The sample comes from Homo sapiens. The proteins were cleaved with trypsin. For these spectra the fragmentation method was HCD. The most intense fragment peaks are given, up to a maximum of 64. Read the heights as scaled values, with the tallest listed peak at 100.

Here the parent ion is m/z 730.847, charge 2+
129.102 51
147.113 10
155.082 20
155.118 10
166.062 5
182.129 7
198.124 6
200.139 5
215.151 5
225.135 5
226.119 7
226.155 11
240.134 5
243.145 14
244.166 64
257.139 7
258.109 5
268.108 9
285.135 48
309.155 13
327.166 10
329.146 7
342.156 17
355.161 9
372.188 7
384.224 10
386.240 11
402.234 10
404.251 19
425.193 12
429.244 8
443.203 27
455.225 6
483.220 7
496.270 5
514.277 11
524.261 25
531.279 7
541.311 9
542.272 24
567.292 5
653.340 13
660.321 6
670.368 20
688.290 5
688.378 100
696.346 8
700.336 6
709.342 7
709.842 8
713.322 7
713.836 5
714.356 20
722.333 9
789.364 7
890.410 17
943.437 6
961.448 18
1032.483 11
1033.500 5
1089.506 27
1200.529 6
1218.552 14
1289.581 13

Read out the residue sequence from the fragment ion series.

The precursor at m/z 730.847 with charge 2+ has a neutral mass of 1459.679 Da.

We read the y series from the C-terminus, starting from water plus a proton (19.018):
y1 147.113: +128.095 = K
y2 244.166: +97.053 = P
y4 402.234: +158.068 = a gap that could be A + S, or G + T
y5 531.279: +129.045 = E
y6 660.321: +129.042 = E
y7 789.364: +129.043 = E
y8 890.410: +101.046 = T
y9 961.448: +71.038 = A
y10 1032.483: +71.035 = A
y11 1089.506: +57.023 = G
y12 1218.552: +129.046 = E
y13 1289.581: +71.029 = A
The whole peptide (MH+) lies 171.11 above the last y ion, matching K with the terminal +43.01

b ladder, starting at 1.007 for a proton, read from the N-terminus:
b2 243.145: +242.138 = a gap that could be E + L/I, or K + N
b3 372.188: +129.043 = E

Sequence with mass gaps: (+43.01)-KAEGAATEEE[158.068]PK.

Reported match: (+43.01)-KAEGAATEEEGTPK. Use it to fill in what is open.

158.068: GT, 158.069 by calculation
The whole peptide comes to 1459.679 Da, against 1459.679 measured.

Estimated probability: 99%
Fragment matches: 244.166 [y2], 129.102 [y1-H2O], 1089.506 [y11], 961.448 [y9], 890.410 [y8], 1218.552 [y12], 243.145 [b2], 1289.581 [y13], 1032.483 [y10], 226.155 [y2-H2O], 147.113 [y1], 402.234 [y4], 384.224 [y4-H2O], 355.161 [b3-NH3], 722.333 [p-NH3(2+)], 789.364 [y7], 483.220 [b5-NH3], 531.279 [y5], 372.188 [b3], 329.146 [internal AEGA], 226.119 [b2-NH3], 660.321 [y6], 943.437 [y9-H2O], 1200.529 [y12-H2O], 225.135 [b2-H2O], 258.109 [internal AEG], 215.151 [a2]